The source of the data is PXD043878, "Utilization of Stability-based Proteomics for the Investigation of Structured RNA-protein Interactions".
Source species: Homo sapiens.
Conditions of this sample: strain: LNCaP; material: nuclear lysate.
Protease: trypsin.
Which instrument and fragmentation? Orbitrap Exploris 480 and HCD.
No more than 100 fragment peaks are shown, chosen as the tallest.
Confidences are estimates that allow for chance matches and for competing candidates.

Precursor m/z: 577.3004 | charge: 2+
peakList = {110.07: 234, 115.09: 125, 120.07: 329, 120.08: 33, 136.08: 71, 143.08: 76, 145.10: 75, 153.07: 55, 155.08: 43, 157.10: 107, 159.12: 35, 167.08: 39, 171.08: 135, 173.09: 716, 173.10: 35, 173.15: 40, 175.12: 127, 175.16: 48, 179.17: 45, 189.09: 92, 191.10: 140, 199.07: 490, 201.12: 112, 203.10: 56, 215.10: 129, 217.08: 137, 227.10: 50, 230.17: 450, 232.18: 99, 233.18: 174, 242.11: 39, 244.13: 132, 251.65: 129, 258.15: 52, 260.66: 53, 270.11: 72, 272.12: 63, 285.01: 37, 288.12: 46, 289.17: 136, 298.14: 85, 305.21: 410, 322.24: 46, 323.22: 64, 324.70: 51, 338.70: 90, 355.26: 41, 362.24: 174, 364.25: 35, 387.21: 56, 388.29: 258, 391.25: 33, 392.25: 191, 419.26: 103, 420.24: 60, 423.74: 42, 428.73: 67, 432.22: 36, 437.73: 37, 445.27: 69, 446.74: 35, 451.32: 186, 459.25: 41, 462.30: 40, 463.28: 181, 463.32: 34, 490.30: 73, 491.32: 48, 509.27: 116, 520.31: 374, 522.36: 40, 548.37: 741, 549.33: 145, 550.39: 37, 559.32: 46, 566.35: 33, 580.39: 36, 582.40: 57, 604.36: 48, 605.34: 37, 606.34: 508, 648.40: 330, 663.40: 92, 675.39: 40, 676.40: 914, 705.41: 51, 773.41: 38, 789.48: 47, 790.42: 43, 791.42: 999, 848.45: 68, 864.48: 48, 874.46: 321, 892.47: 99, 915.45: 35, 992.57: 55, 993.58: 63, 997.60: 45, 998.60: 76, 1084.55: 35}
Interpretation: (+304.21)-GTGGVDTAAT
Confidence in the match: very high
Monoisotopic mass: 1152.5947 Da | Precursor mass error: -7.3 ppm | Matched intensity: 41% | Backbone bonds with an ion: 8 of 9 | From protein: Creatine kinase U-type, mitochondrial (CKMT1A, P12532) | Protein positions: 354-363 | Termini: one end was not made by the enzyme
Labelled peaks: 120.07 y1, 191.10 y2, 362.24 b1, 463.28 b2, 520.31 b3, 676.40 b5, 791.42 b6, 892.47 b7, 173.09 y2-H2O, 244.13 y3-H2O, 445.27 b2-H2O, 559.32 b4-H2O, 773.41 b6-H2O, 874.46 b7-H2O, 648.40 a5, 864.48 a7, 270.11 int(DTA-H2O), 272.12 int(GVD), 288.12 int(DTA), 305.21 cleaved tag